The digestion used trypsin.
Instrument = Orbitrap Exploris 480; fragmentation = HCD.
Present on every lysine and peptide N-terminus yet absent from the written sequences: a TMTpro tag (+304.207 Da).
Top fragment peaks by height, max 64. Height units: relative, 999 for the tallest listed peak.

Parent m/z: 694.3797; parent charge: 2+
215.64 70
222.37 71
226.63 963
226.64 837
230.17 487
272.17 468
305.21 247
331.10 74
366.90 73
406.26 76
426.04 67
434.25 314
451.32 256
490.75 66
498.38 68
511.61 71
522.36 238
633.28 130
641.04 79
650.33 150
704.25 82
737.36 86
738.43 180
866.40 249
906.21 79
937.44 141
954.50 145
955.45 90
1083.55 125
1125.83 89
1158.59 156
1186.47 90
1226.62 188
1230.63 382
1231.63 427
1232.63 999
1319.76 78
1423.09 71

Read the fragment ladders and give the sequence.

The neutral mass calculated from the precursor m/z 694.3797 and charge 2+ is 1386.745 Da.

y series, read from the C-terminus, beginning at water plus a proton (19.018):
y1 451.32: +432.30 = K(+304.21)
y2 522.36: +71.04 = A
y4 738.43: +216.07 = a gap, perhaps D + T, or E + S
y6 954.50: +216.07 = a gap, perhaps D + T, or E + S
Beyond the last y ion, up to the whole peptide (MH+): 433.25 = E with the terminal +304.21

Take a proton (1.007) as the start and read the b series from the N-terminus:
b1 434.25: +433.24 = E with the terminal +304.21
b3 650.33: +216.08 = a gap, perhaps C + L/I, or D + T, or E + S
b4 737.36: +87.03 = S
b5 866.40: +129.04 = E
b6 937.44: +71.04 = A
Beyond the last b ion, up to the whole peptide (MH+, less water): 432.30 = K(+304.21)

From these steps alone: E[216.08 Da]SEAK.

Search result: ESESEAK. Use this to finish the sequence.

Gap 216.08 -> SE (216.075)
Whole peptide: calculated 1386.749 Da, measured 1386.745.

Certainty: highly likely, 95%
Peak assignments: tag ion 305.21, a1 406.26, b1 434.25, y1 451.32, y2 522.36, b3 650.33, b4 737.36, y4 738.43, b5 866.40, b6 937.44, y6 954.50